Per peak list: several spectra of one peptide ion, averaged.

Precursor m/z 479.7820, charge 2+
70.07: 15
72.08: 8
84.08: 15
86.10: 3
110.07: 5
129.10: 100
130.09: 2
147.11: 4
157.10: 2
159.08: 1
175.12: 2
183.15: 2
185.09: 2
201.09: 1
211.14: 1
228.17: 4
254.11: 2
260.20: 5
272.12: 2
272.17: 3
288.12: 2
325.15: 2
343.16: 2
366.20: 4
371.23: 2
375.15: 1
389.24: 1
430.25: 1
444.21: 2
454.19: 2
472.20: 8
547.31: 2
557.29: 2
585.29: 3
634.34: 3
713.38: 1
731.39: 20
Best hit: VKPSSAELK (confidence 0.99)
Monoisotopic mass: 957.5495 Da
Matched intensity: 89%
Protein: Uncharacterized HTH-type transcriptional regulator YiaG (yiaG, P0A9V5)
Protein positions: 71-79
Organism: Escherichia coli
Residues whose order the peaks leave open: S5-A6
Peak labels:
70.07: 15 [imm(P)]
72.08: 8 [imm(V)]
84.08: 15 [imm(K-17)]
86.10: 3 [imm(L/I)]
110.07: 5 [?]
129.10: 100 [y_1-18]
130.09: 2 [y_1-17]
147.11: 4 [y_1]
157.10: 2 [?]
159.08: 1 [?]
175.12: 2 [?]
183.15: 2 [?]
185.09: 2 [?]
201.09: 1 [?]
211.14: 1 [b_2-17]
228.17: 4 [b_2]
254.11: 2 [internal PSS-18]
260.20: 5 [y_2]
272.12: 2 [internal PSS]
272.17: 3 [?]
288.12: 2 [internal SAE]
325.15: 2 [?]
343.16: 2 [internal PSSA]
366.20: 4 [y_7(2+)]
371.23: 2 [y_3-18]
375.15: 1 [internal SSAE]
389.24: 1 [y_3]
430.25: 1 [y_8(2+)]
444.21: 2 [?]
454.19: 2 [?]
472.20: 8 [internal PSSAE]
547.31: 2 [y_5]
557.29: 2 [?]
585.29: 3 [internal PSSAEL]
634.34: 3 [y_6]
713.38: 1 [y_7-18]
731.39: 20 [y_7]

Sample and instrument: Sample origin: Escherichia coli. Fragmentation was done with HCD.